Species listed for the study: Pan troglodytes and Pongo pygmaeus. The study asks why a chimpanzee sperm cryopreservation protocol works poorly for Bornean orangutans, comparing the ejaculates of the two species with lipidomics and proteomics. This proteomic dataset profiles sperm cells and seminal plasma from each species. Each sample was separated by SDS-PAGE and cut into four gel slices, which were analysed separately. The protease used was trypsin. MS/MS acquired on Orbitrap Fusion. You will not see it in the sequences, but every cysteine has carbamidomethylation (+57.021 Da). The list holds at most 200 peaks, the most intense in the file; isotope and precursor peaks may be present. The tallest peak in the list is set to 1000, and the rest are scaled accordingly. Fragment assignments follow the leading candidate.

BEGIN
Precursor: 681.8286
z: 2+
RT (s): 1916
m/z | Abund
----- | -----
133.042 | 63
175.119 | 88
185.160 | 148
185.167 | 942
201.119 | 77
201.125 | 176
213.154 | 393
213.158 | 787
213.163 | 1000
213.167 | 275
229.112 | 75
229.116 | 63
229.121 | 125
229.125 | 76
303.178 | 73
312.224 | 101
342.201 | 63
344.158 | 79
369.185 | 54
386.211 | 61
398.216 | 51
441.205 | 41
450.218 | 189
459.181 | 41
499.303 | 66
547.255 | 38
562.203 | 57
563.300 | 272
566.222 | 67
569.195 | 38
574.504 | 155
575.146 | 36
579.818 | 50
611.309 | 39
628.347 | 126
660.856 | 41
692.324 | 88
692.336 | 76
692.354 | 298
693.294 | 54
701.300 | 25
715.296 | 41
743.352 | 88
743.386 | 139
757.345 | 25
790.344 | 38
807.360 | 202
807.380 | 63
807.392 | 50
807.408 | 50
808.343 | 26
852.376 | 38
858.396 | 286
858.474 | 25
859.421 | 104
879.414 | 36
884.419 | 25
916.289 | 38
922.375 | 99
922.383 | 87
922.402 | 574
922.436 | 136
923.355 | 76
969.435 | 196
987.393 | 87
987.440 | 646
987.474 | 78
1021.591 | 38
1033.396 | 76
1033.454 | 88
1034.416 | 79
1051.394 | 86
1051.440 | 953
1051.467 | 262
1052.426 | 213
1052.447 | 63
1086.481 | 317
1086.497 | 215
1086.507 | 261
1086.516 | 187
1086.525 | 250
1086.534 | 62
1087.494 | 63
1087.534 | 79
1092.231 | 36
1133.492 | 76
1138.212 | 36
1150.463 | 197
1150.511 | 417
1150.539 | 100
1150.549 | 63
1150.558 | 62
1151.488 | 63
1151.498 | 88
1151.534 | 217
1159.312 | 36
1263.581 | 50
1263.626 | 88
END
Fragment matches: y1+ 175.119; y2+ 303.178; y3+ 450.218; y4+ 563.300; y5+ 692.336; y6+ 807.360; y7+ 922.402; y8+ 1051.440; y9+ 1150.511; y10+ 1263.581; b2+ 213.158; b3+ 312.224; y4-CH4SO+ 499.303; y6-NH3+ 790.344; y7-CH4SO+ 858.396; y8-CH4SO+ 987.440; y8-NH3+ 1034.416; y9-CH4SO+ 1086.507; y9-NH3+ 1133.492; a2+ 185.167; internal-LVE 342.201; y8+ isotope 1052.447
Match: VLVEDDEIM[+15.9949]QR
Chance of being right: 99%
Lower-ranked matches: nothing close
Chemical formula: C56H95N15O22S
Monoisotopic mass: 1361.6497 Da
Share of listed intensity explained: 43%
Bond coverage: 10 of 10
Order not fixed by the main ion series: none